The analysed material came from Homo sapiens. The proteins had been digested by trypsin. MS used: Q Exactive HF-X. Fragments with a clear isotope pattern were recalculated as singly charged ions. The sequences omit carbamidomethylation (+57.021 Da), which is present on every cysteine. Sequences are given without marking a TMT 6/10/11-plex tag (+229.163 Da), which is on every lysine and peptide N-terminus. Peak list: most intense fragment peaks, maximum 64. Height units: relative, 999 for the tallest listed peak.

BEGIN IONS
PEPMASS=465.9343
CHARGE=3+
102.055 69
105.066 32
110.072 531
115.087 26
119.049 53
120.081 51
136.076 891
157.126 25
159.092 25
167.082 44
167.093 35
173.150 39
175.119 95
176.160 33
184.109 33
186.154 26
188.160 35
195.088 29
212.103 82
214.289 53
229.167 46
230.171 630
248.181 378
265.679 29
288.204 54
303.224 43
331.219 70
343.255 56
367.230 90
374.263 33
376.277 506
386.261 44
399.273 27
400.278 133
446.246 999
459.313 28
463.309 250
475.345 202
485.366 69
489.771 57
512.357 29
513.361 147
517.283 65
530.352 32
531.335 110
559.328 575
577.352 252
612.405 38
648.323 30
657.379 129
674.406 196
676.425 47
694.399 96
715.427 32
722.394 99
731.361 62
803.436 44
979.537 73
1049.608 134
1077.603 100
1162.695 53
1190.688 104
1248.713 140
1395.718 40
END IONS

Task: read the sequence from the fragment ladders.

Precursor: m/z 465.9343; charge: 3+; neutral mass: 1394.781 Da.

Beginning at water plus a proton (19.018), read the y ions from the C-terminus:
y1 376.277: +357.259 = K(+229.16)
y2 463.309: +87.032 = S
y3 577.352: +114.043 = N
y4 674.406: +97.054 = P
MH+ exceeds the last y ion by 721.38, corresponding to a gap (residues unknown)

For the b series, read from the N-terminus and start from a proton (1.007):
b1 331.219: +330.212 = T with the terminal +229.16
b2 446.246: +115.027 = D
b3 559.328: +113.082 = L/I
b4 722.394: +163.066 = Y

The peptide comes out as TDLYPNSK, calculated mass 1394.781 Da. Caveat: nothing in these steps tells L from I.

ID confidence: confident
Peak identities:
376.277: y1
463.309: y2
577.352: y3
674.406: y4
331.219: b1
446.246: b2
559.328: b3
722.394: b4
657.379: y4-NH3
303.224: a1
531.335: a3
694.399: a4
184.109: int. PN-CO
212.103: int. PN
136.076: imm Y
230.171: cleaved tag